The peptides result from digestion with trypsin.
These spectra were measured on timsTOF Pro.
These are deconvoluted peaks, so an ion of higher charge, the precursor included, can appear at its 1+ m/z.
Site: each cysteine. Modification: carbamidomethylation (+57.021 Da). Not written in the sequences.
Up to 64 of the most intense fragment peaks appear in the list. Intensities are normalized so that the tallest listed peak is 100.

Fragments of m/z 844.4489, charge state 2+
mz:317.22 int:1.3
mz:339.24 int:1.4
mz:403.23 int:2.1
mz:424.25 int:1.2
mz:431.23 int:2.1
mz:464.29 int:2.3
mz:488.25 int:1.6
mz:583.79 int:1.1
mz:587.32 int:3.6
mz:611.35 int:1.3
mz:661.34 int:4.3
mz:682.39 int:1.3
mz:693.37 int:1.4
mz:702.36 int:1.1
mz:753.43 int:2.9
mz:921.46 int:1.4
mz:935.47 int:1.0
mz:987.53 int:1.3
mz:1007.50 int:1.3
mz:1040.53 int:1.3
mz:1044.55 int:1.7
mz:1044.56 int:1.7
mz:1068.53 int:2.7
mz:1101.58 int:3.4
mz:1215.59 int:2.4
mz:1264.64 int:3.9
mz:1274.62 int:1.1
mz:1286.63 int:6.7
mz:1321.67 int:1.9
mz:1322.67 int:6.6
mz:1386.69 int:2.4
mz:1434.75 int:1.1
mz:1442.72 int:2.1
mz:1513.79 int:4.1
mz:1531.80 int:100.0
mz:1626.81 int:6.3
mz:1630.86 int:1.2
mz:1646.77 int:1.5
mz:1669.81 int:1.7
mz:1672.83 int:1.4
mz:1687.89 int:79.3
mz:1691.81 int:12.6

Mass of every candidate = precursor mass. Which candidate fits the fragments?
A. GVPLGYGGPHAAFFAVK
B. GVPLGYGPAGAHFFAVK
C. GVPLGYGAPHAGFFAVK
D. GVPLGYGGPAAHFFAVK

GVPLGYGGPHAAFFAVK, choice A. b and y ion matches: 18 for A, 14 for B, 14 for C and 15 for D.

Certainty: 99%
Peak assignments:
mz,ion
317.22,y_3 +AVK
464.29,y_4 +F
611.35,y_5 +F
682.39,y_6 +A
753.43,y_7 +A
987.53,y_9 +PH
1044.56,y_10 +G
1101.58,y_11 +G
1264.64,y_12 +Y
1321.67,y_13 +G
661.34,y_13++
1434.75,y_14 +L
1531.80,y_15 +P
1630.86,y_16 +V
424.25,b_5
587.32,b_6 +Y
935.47,b_10
1442.72,b_15
1687.89,precursor
431.23,int(PLGY)
488.25,int(PLGYG)